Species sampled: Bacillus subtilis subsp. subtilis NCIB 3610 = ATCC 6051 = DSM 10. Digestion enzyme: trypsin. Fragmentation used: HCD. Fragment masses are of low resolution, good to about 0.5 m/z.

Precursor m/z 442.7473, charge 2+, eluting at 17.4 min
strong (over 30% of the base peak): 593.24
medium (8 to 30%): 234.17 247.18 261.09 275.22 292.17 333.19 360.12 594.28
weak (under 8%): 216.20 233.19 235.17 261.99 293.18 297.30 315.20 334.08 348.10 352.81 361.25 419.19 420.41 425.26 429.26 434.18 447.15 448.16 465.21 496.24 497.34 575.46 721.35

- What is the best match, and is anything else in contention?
  YKPYVSK (very high)

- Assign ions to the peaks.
  216.20: y2-H2O, 234.17: y2, 275.22: b2-NH3, 292.17: b2, 297.30: y5^2+, 333.19: y3, 496.24: y4, 497.34: y4 13C, 593.24: y5, 594.28: y5 13C

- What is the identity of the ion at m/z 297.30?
  m/z 297.30 represents y5^2+, namely the last 5 residues (PYVSK), charge 2+.

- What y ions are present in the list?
  y2, y3, y4 and y5.